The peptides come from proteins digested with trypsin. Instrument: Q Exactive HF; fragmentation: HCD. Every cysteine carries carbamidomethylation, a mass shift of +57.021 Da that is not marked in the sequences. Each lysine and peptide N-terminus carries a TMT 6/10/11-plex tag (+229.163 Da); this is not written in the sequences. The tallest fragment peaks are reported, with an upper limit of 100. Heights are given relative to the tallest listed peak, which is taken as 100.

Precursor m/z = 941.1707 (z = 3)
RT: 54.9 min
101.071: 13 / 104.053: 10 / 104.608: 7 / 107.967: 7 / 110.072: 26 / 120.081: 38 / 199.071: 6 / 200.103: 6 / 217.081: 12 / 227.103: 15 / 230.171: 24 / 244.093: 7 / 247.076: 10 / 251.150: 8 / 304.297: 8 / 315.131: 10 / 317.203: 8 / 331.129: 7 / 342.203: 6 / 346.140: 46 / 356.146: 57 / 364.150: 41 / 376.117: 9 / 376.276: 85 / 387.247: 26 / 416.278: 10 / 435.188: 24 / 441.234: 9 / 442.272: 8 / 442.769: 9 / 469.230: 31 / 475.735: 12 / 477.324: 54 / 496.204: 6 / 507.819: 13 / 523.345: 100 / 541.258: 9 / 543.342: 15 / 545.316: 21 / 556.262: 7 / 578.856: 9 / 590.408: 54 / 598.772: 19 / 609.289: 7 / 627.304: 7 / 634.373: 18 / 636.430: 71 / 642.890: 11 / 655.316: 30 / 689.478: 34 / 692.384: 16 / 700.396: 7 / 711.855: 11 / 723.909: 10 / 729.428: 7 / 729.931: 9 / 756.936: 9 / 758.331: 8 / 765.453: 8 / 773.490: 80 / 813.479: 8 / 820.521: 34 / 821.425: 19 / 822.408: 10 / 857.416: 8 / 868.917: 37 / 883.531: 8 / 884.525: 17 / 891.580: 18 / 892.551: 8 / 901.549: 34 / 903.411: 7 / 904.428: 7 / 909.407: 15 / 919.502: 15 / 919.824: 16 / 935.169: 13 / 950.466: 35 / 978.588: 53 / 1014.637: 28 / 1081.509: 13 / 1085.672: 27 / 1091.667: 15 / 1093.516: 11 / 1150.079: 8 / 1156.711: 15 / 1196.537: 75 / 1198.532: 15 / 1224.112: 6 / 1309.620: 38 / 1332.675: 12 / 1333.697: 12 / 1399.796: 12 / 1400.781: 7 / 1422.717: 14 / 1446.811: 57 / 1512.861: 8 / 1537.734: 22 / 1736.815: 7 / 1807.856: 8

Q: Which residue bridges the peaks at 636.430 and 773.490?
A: The match is histidine (H): gap 137.060, residue mass 137.059.

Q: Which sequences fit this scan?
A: SVEFEEMDILDQAALQHLFK
Est. probability: 99%

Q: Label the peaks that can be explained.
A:
- imm Q, 101.07
- imm M, 104.05
- imm H, 110.07
- imm F, 120.08
- internal-QA, 200.10
- intact tag, 230.17
- internal-DQ, 244.09
- internal-MD, 247.08
- internal-HL, 251.15
- internal-DQA, 315.13
- b1, 317.20
- internal-DIL, 342.20
- internal-EMD, 376.12
- y1, 376.28
- y4++, 387.25
- b2, 416.28
- y5-NH3++, 442.77
- y6++, 507.82
- y2, 523.35
- y7++, 543.34
- b3, 545.32
- y8++, 578.86
- y9-NH3++, 634.37
- y3, 636.43
- y9++, 642.89
- b4, 692.38
- y10++, 700.40
- y11++, 756.94
- y4, 773.49
- y12++, 813.48
- b5, 821.43
- y5-NH3, 884.53
- y5, 901.55
- parent-H2O+++, 935.17
- b6, 950.47
- y6, 1014.64
- b7, 1081.51
- y7, 1085.67
- b18++, 1150.08
- y8, 1156.71
- b8, 1196.54
- b9, 1309.62
- y10, 1399.80
- b10, 1422.72
- y11, 1512.86
- b11, 1537.73
- b13, 1736.82
- b14, 1807.86

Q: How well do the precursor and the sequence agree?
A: theoretical_mz=941.1664; error=+4.6 ppm.

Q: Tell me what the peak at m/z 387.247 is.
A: The ion y4++ accounts for m/z 387.247: the last 4 residues (HLFK), charge 2+.

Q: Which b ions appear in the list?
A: b1, b2, b3, b4, b5, b6, b7, b8, b9, b10, b11, b13, b14 and b18.

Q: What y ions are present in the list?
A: y1, y2, y3, y4, y5, y6, y7, y8, y9, y10, y11 and y12.